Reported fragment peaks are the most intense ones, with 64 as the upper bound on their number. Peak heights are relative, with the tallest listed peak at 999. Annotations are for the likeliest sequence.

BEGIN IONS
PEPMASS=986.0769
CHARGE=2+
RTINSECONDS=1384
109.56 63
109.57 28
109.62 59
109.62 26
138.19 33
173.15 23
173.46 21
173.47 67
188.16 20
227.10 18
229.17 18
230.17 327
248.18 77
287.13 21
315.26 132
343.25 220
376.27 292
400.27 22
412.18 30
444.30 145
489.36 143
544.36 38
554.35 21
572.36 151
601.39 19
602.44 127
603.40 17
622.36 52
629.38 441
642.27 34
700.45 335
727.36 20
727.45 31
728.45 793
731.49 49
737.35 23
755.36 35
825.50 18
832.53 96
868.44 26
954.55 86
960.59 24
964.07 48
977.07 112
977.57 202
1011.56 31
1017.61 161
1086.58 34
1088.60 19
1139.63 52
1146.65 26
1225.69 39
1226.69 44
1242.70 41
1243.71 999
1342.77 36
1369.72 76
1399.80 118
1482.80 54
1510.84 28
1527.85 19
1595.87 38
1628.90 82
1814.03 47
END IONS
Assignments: y1 at 376.27 | y2 at 489.36 | y3 at 602.44 | y4 at 731.49 | y5 at 832.53 | y6 at 960.59 | y7 at 1017.61 | y8 at 1146.65 | y9 at 1243.71 | y9++ at 622.36 | y10 at 1342.77 | y11 at 1399.80 | y12 at 1527.85 | y13 at 1628.90 | b1 at 343.25 | b2 at 444.30 | b3 at 572.36 | b4 at 629.38 | b5 at 728.45 | b6 at 825.50 | b7 at 954.55 | b8 at 1011.56 | b9 at 1139.63 | b11 at 1369.72 | b12 at 1482.80 | b13 at 1595.87 | y9-H2O at 1225.69 | y12-NH3 at 1510.84 | b3-H2O at 554.35 | a1 at 315.26 | a3 at 544.36 | a4 at 601.39 | a5 at 700.45 | prec-H2O++ at 977.07 | prec-NH3++ at 977.57 | internal-PE at 227.10 | internal-TQG at 287.13 | internal-PEGQ at 412.18 | internal-PEGQTE at 642.27 | whole tag at 230.17 | y9-H2O isotope at 1226.69
Call: [TMT6plex]-ITQGVPEGQTELLK[TMT6plex] [99%]
Formula: C82[13C]8H153N19[15N]2O27; Calculated monoisotopic mass: 1970.1454 Da; Backbone bonds with an ion: 13 of 13; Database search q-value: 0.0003; Organism: Chaetomium thermophilum; Measured neutral mass: 1970.139 Da; Residues whose order the peaks leave open: none

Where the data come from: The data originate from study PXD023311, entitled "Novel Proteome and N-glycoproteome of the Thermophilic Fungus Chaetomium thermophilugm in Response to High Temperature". Species: Thermochaetoides thermophila. Sample details: strain: CGMCC 3.17990; material: mycelium; medium: CCM medium; time: 3 days growth; temperature: 30, 50 and 55 °C mixed in one TMT set; fraction: 18. enzyme=trypsin. Peptides were fragmented with HCD and the spectra were recorded on Q Exactive Plus.